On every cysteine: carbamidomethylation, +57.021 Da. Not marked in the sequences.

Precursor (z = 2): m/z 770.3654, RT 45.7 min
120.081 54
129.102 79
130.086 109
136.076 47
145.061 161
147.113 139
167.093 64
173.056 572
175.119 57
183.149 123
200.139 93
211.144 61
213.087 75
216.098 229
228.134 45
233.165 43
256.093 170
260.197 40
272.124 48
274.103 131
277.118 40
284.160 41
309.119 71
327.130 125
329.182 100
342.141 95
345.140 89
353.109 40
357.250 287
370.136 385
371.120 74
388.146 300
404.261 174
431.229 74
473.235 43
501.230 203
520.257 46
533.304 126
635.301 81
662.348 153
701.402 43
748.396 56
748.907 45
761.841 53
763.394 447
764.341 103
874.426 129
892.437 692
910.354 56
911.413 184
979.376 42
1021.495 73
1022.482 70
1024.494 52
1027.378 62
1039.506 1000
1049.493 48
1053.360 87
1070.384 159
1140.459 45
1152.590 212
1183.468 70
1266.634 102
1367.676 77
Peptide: (carb)-ETNLFETEETRK (0.99)
Modifications: carbamylation on the N-terminus; Molecular formula: C64H102N18O26; Mass error: -3.3 ppm; Bonds covered: 10 of 11; From protein: Lysine--tRNA ligase (KARS1, Q15046); Residues: 410-421; Neutral mass: 1538.716 Da
Peak assignments:
120.081 → Imm-F
129.102 → y1-H2O
130.086 → y1-NH3
145.061 → a1
147.113 → y1
173.056 → b1
200.139 → int. NL-CO
216.098 → int. TN
228.134 → int. NL
256.093 → b2-H2O
274.103 → b2
277.118 → int. FE
329.182 → int. TNL
370.136 → b3-H2O
371.120 → b3-NH3
388.146 → b3
404.261 → y3
473.235 → a4
501.230 → b4
520.257 → y8++
533.304 → y4
662.348 → y5
763.394 → y6
874.426 → y7-H2O
892.437 → y7
1021.495 → y8-H2O
1022.482 → y8-NH3
1039.506 → y8
1152.590 → y9
1266.634 → y10
1367.676 → y11

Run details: Sample from Homo sapiens. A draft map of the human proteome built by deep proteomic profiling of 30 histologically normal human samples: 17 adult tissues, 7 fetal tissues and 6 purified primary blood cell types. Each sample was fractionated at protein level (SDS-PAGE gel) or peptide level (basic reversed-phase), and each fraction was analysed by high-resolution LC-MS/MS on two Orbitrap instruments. The sample: clinical group: histologically normal; time: adult; material: CD4+ T cells; extract: basic reversed-phase peptide fractionation; method: basic reversed-phase fractionation, LTQ Orbitrap Elite; fraction: 12. Frag. method: HCD.